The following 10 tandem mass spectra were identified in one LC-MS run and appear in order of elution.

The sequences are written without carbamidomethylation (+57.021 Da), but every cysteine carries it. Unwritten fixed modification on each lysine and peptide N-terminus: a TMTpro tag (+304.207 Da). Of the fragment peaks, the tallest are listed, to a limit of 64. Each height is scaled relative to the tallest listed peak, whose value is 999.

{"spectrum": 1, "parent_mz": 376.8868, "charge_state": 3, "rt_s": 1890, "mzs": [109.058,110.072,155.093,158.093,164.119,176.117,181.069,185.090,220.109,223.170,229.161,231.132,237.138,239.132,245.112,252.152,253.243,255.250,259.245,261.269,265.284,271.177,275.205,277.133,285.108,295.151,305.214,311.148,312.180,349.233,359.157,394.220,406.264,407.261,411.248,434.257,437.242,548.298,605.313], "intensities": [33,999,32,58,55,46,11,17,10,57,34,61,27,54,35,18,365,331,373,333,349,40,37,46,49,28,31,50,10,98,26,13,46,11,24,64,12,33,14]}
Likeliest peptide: ENGIVHR
Reliability: good, 95%
Peak assignments: [(110.072, "immonium H"), (434.257, "b1"), (158.093, "y1-NH3"), (406.264, "a1"), (548.298, "b2"), (305.214, "intact tag"), (295.151, "y2-NH3"), (411.248, "y3"), (605.313, "b3"), (394.220, "y3-NH3"), (312.180, "y2")]

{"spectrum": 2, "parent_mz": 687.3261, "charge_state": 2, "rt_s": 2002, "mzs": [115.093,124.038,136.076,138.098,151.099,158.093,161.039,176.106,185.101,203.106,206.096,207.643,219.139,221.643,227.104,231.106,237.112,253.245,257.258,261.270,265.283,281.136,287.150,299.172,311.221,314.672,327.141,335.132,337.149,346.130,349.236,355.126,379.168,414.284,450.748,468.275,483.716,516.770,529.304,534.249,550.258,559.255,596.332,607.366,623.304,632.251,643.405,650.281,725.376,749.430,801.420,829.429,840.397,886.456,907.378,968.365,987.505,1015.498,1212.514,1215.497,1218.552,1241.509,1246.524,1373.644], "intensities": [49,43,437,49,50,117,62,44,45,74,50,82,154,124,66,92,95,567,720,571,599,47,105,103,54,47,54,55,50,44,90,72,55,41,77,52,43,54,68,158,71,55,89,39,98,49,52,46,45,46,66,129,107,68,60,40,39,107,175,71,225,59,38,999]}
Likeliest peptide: YQEDCQAR
Reliability: good, 90%
Peak assignments: [(1373.644, "prec"), (136.076, "immonium Y"), (534.249, "y4"), (158.093, "y1-NH3"), (840.397, "b4"), (596.332, "b2"), (468.275, "b1"), (725.376, "b3")]

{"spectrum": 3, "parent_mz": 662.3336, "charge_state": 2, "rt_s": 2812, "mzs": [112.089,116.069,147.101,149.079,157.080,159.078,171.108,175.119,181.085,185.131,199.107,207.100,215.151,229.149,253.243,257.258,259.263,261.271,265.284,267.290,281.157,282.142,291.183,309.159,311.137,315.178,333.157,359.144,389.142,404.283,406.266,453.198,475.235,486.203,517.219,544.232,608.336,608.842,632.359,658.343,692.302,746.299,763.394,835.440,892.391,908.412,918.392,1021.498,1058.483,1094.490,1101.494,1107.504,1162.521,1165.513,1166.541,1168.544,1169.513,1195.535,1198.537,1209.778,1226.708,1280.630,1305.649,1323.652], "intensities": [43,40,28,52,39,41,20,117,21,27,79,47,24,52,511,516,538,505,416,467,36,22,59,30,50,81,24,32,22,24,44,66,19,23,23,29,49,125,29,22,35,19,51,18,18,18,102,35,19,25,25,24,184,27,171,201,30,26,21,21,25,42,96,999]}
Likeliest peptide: TPEMQEER
Reliability: good, 90%
Peak assignments: [(1323.652, "prec"), (175.119, "y1"), (918.392, "y7"), (763.394, "b4"), (406.266, "b1"), (692.302, "y5"), (632.359, "b3"), (544.232, "y4-NH3")]

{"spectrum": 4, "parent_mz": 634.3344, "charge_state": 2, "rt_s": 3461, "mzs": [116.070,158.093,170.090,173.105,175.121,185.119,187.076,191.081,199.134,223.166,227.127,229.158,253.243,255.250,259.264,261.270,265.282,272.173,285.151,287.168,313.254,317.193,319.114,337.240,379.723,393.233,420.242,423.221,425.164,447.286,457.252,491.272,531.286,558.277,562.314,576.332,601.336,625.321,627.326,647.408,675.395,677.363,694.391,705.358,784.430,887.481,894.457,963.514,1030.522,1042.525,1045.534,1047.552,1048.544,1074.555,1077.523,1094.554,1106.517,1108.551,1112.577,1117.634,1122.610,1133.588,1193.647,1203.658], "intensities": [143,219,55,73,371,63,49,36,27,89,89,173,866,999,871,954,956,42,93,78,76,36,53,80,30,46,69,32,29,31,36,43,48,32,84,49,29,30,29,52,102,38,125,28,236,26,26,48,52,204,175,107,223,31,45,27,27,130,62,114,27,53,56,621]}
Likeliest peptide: DAALM[+15.9949]EAAR
Reliability: good, 90%
Peak assignments: [(175.121, "y1"), (784.430, "y8-CH4SO"), (158.093, "y1-NH3"), (675.395, "b4"), (562.314, "b3"), (420.242, "b1"), (647.408, "a4"), (491.272, "b2"), (317.193, "y3"), (625.321, "prec-H2O++"), (887.481, "b6-CH4SO")]

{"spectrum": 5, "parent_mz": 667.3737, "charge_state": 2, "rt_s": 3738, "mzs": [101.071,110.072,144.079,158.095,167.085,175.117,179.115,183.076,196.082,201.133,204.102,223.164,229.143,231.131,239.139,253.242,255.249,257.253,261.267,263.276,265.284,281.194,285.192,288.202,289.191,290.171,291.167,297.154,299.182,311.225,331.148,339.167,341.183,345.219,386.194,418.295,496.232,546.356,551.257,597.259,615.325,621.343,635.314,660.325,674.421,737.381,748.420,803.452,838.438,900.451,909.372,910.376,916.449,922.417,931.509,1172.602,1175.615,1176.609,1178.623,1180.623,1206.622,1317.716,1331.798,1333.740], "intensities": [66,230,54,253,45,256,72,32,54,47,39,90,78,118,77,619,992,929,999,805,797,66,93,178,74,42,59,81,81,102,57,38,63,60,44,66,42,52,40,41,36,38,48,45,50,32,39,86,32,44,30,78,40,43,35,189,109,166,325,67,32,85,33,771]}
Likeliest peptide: LQQEQDLR
Reliability: good, 90%
Peak assignments: [(175.117, "y1"), (158.095, "y1-NH3"), (288.202, "y2"), (803.452, "b4"), (101.071, "immonium Q"), (418.295, "b1"), (546.356, "b2"), (674.421, "b3"), (660.325, "y5"), (386.194, "y3-NH3"), (916.449, "y7"), (931.509, "b5")]

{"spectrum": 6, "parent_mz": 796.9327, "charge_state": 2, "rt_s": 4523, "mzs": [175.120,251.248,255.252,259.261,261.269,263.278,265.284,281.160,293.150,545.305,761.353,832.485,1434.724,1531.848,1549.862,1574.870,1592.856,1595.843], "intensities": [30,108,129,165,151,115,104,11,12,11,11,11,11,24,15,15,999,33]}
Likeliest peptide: NTAQLSEQLER
Reliability: good, 90%
Peak assignments: [(1592.856, "prec"), (175.120, "y1"), (832.485, "b5"), (545.305, "y4")]

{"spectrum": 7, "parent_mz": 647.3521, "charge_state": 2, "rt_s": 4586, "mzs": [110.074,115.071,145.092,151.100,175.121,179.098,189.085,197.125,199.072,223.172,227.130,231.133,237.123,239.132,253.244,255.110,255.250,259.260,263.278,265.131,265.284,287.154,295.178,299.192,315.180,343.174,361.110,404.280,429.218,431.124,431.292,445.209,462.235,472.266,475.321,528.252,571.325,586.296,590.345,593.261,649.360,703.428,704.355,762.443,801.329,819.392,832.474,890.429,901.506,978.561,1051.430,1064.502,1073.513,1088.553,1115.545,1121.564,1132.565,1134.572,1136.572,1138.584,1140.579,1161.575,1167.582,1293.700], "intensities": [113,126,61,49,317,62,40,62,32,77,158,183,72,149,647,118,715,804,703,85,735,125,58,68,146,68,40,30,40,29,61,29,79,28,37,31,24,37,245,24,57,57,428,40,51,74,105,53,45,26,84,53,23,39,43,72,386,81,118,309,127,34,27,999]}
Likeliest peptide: VADLESEAR
Reliability: firm, 99%
Peak assignments: [(1293.700, "prec"), (704.355, "y6"), (175.121, "y1"), (590.345, "b3"), (832.474, "b5"), (462.235, "y4"), (819.392, "y7"), (703.428, "b4"), (890.429, "y8"), (901.506, "b6-H2O"), (475.321, "b2"), (404.280, "b1"), (445.209, "y4-NH3")]

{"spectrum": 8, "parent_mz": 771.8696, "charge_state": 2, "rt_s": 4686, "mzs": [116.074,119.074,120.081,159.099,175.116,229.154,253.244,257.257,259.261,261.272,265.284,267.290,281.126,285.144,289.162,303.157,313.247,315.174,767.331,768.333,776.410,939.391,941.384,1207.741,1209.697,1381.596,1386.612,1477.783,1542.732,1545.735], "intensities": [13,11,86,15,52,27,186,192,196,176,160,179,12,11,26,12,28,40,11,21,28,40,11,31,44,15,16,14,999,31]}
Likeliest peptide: ALDGDFSEDNR
Reliability: good, 90%
Peak assignments: [(1542.732, "prec"), (120.081, "immonium F"), (175.116, "y1"), (776.410, "b5"), (289.162, "y2"), (767.331, "y6")]

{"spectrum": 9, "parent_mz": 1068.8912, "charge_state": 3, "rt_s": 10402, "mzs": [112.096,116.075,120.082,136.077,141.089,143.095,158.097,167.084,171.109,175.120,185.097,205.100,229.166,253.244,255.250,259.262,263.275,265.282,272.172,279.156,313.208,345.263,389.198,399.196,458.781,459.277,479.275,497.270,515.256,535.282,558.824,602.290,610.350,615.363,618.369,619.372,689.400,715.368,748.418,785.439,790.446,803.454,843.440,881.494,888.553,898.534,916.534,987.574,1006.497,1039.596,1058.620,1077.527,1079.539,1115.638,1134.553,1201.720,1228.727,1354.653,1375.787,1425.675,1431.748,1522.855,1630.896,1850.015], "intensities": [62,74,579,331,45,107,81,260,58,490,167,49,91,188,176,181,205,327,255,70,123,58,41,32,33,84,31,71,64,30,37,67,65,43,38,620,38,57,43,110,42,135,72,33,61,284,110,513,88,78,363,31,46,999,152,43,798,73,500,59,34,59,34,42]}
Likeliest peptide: AGSVPSLAAGLFFGSLAGYGAYQLSQDPR
Reliability: firm, 99%
Peak assignments: [(1115.638, "b10"), (1228.727, "b11"), (619.372, "b4"), (120.082, "immonium F"), (987.574, "b8"), (1375.787, "b12"), (175.120, "y1"), (1058.620, "b9"), (136.077, "immonium Y"), (898.534, "b7-H2O"), (272.172, "y2"), (185.097, "y3-H2O++"), (1134.553, "y10"), (803.454, "b6"), (785.439, "b6-H2O"), (916.534, "b7"), (1006.497, "y8"), (1354.653, "y12"), (843.440, "y7"), (497.270, "internal-PSLAAG"), (602.290, "y5"), (515.256, "y4"), (888.553, "a7"), (1425.675, "y13"), (1522.855, "b13"), (715.368, "y6"), (1077.527, "y9")]

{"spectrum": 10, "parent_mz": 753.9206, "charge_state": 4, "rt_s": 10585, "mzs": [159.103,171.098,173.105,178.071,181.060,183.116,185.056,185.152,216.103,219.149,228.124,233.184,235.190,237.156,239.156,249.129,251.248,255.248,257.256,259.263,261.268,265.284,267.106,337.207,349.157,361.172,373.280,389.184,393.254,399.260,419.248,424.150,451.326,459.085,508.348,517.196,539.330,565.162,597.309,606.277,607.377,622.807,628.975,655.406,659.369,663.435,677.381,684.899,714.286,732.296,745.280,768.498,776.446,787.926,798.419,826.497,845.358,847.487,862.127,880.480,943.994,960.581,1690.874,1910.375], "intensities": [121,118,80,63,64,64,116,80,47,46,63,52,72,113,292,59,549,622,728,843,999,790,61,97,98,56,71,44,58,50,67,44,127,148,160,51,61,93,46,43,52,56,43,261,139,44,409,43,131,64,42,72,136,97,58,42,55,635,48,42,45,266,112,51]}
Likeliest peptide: VDASVALVCDIQNTIINNLFGK
Reliability: good, 90%
Peak assignments: [(847.487, "b6"), (677.381, "b4"), (960.581, "b7"), (655.406, "y3"), (508.348, "y2"), (659.369, "b4-H2O"), (776.446, "b5"), (451.326, "y1"), (768.498, "y4")]

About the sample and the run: The origin of the sample is Cricetulus griseus. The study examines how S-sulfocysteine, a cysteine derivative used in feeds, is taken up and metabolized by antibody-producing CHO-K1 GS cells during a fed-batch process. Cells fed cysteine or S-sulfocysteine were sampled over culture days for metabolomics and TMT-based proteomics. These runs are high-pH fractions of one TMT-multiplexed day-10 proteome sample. Experimental condition: run type: fraction series; strain: CHO-K1 GS; material: cells; extract: tryptic peptides, high pH reversed-phase fraction; fraction: fraction 1. Cleavage enzyme: trypsin. The instrument in this experiment was timsTOF Pro.